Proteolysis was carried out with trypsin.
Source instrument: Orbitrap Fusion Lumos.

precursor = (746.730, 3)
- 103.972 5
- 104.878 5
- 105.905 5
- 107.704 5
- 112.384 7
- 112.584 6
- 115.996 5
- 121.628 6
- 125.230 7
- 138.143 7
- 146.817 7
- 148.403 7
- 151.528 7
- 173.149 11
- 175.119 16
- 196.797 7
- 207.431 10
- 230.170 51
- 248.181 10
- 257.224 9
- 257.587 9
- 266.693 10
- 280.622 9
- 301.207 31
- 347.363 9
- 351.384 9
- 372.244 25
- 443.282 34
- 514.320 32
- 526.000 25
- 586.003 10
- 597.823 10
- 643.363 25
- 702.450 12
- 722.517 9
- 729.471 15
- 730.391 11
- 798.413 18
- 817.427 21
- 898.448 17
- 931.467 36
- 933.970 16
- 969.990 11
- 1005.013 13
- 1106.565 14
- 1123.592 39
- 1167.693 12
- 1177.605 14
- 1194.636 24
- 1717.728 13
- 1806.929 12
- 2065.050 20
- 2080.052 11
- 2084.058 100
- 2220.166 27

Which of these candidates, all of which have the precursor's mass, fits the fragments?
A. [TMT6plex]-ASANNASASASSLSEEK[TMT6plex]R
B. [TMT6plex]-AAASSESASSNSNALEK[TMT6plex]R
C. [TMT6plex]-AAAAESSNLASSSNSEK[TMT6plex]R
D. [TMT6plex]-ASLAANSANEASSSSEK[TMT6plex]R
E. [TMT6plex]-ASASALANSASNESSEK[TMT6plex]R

C.

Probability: 99%
Assignments:
mz,ion
175.119,y1
266.693,y2 2+
1123.592,y8
1194.636,y9
597.823,y9 2+
798.413,y13 2+
898.448,y15 2+
933.970,y16 2+
301.207,b1
372.244,b2
443.282,b3
514.320,b4
643.363,b5
730.391,b6
817.427,b7
931.467,b8
1106.565,y8-NH3
1177.605,y9-NH3
230.170,intact tag